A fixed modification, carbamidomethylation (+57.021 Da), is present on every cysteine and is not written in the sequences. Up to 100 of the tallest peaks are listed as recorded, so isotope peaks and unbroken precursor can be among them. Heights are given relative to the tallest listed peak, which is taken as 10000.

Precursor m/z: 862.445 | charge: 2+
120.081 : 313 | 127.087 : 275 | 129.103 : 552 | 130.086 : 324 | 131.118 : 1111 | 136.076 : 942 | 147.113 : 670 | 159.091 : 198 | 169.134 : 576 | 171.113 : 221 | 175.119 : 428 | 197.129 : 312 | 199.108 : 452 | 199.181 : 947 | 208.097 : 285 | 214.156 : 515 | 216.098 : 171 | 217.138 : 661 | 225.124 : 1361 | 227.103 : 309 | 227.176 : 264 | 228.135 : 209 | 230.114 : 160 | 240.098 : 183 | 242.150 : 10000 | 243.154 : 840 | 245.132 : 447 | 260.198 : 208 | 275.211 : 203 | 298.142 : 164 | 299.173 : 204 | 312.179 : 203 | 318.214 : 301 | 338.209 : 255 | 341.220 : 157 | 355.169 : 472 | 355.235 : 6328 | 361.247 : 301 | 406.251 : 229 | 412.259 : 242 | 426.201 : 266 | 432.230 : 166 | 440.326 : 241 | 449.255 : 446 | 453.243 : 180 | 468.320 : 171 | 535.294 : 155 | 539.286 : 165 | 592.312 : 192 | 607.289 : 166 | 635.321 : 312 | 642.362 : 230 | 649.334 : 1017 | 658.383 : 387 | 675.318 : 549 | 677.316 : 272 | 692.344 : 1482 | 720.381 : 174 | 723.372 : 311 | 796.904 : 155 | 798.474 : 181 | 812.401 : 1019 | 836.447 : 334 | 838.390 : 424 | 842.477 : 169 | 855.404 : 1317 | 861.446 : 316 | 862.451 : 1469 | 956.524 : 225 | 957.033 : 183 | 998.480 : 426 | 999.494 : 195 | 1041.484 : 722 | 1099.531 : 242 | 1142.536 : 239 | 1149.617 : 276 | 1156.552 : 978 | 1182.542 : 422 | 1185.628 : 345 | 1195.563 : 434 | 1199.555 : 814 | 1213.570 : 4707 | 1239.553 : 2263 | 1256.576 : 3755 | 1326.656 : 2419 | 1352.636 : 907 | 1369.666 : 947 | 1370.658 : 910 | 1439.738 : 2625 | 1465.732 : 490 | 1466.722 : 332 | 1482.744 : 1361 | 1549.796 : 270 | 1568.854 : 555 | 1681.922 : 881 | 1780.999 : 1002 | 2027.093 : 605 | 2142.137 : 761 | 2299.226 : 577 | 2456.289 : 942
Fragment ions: 129.10 -> y1-H2O, 130.09 -> y1-NH3, 136.08 -> immonium Y, 147.11 -> y1, 159.09 -> immonium W, 171.11 -> int. IG, 199.18 -> int. LI-CO, 214.16 -> a2, 216.10 -> int. GGT, 225.12 -> b2-NH3, 227.18 -> int. LI, 228.14 -> int. IGG, 242.15 -> b2, 243.15 -> b2 13C, 318.21 -> y2, 338.21 -> b3-NH3, 341.22 -> int. LIGG, 355.24 -> b3, 412.26 -> int. QLIG, 432.23 -> y3-NH3, 440.33 -> a4, 449.26 -> y3, 468.32 -> b4, 635.32 -> y5, 675.32 -> y6-NH3, 692.34 -> y6, 796.90 -> y14-H2O 2+, 855.40 -> y7, 862.45 -> p 2+, 1041.48 -> y8, 1142.54 -> y9, 1199.56 -> y10, 1239.55 -> y11-NH3, 1256.58 -> y11, 1352.64 -> y12-NH3, 1369.67 -> y12, 1370.66 -> y12 13C, 1482.74 -> y13
Leading candidate: IQLIGGTWYGGEMK(carb)K
Confidence in the match: probable
Could also be: none
Modifications: carbamylation on K14; Explained intensity: 56%; Backbone bonds with an ion: 12 of 14; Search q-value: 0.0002; Precursor neutral mass: 1722.875 Da; Stretches of unproven order: I1-Q2, G11-E12

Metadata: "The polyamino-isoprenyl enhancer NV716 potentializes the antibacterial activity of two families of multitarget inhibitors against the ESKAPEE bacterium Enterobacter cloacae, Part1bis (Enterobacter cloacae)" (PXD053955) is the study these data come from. Sample: Enterobacter cloacae. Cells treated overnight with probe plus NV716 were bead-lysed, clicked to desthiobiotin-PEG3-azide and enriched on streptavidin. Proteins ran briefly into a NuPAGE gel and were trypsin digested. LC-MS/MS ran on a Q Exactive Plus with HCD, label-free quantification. Sample conditions: strain: ATCC 23355; material: cell lysate; extract: streptavidin enrichment of click-labelled proteins. Proteolytic enzyme: trypsin. Analysis was carried out on Q Exactive Plus. The software merged each recognised isotope cluster into one peak at charge 1.